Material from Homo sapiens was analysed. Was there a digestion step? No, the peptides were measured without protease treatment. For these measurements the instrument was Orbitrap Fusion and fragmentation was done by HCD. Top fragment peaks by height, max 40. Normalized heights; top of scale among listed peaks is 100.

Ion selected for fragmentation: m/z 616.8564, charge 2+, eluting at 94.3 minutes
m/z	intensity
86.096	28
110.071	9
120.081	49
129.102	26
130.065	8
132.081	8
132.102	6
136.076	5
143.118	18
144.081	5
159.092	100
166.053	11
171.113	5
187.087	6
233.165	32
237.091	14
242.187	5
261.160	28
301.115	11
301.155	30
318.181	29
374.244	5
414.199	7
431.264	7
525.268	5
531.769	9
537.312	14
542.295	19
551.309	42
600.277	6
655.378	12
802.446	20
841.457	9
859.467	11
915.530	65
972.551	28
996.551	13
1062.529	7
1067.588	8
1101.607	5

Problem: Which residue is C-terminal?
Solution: L/I = leucine or isoleucine.

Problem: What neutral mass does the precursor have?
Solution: The calculation (m/z − 1.00728) × 2 returns 1231.698 Da.

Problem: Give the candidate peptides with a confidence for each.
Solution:
1) FLLKDGQLWL - 0.99

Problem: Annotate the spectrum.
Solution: 132.10 is y1, 318.18 is y2, 431.26 is y3, 859.47 is y7, 972.55 is y8, 261.16 is b2, 374.24 is b3, 802.45 is b7, 915.53 is b8, 1101.61 is b9, 551.31 is b9^2+, 542.30 is y4-17, 841.46 is y7-18, 233.17 is a2, 242.19 is int. LK, 301.12 is int. DGQ, 414.20 is int. DGQL, 86.10 is imm(L/I), 120.08 is imm(F), 159.09 is imm(W)